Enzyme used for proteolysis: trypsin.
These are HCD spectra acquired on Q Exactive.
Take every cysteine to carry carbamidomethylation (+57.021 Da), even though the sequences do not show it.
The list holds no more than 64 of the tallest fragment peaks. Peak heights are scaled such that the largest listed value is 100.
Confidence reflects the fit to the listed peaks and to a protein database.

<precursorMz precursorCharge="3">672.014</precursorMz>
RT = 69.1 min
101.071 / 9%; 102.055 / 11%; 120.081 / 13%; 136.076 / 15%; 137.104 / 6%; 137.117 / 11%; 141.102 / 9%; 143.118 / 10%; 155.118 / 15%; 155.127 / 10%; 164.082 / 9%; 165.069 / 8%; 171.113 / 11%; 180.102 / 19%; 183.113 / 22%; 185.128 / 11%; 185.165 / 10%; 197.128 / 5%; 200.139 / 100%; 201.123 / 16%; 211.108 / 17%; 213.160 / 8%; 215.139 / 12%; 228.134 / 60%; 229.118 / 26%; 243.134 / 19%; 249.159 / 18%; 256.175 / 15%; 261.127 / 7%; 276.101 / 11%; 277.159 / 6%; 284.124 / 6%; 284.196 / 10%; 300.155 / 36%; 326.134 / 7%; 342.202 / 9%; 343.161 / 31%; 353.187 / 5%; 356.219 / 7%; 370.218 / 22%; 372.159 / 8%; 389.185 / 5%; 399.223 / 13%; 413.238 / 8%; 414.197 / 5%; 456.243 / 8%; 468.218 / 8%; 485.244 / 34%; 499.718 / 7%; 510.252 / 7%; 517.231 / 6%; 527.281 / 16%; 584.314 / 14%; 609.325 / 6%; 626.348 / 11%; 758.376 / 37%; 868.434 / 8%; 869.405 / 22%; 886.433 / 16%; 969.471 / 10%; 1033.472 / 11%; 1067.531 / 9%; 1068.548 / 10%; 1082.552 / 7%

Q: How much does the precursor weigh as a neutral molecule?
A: In daltons, 2013.020, from (m/z − 1.00728) × 3.

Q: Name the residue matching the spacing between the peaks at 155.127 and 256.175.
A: The gap amounts to 101.048; the matching residue is threonine (T) at residue mass 101.048.

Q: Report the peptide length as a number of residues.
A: Residue count: 18.

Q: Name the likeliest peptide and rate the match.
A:
  NLDLAVLELM(+15.99)QSSVDNTK(+8.01) | confident, 99%

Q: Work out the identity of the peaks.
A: immonium Q = 101.071, immonium E = 102.055, y1-H2O = 137.117, internal-AV-CO = 143.118, y1 = 155.127, internal-AV = 171.113, internal-LA = 185.128, internal-VL-CO = 185.165, a2 = 200.139, internal-LD-CO = 201.123, b2-NH3 = 211.108, internal-VL = 213.160, internal-LE-CO = 215.139, b2 = 228.134, internal-LD = 229.118, internal-LE = 243.134, y2 = 256.175, internal-LM(+15.99) = 261.127, internal-M(+15.99)Q = 276.101, internal-LAV = 284.196, internal-DLA = 300.155, b3-NH3 = 326.134, internal-LDL = 342.202, b3 = 343.161, y3-NH3 = 353.187, internal-LEL = 356.219, y3 = 370.218, internal-LM(+15.99)Q = 389.185, internal-DLAV = 399.223, internal-LDLA = 413.238, b4 = 456.243, y4-NH3 = 468.218, y4 = 485.244, b5-NH3 = 510.252, b5 = 527.281, y5 = 584.314, b6-NH3 = 609.325, b6 = 626.348, y7 = 758.376, y8-H2O = 868.434, y8-NH3 = 869.405, y8 = 886.433, y9-CH4SO = 969.471, y9 = 1033.472, y10-CH4SO = 1082.552

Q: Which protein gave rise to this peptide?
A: DNA-dependent protein kinase catalytic subunit (PRKDC, P78527), residues 1574 to 1591.

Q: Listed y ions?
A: y1, y2, y3, y4, y5, y7, y8 and y9.

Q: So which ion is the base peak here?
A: The identity of the m/z 200.139 peak is a2: the first 2 residues (NL), charge 1+, minus CO.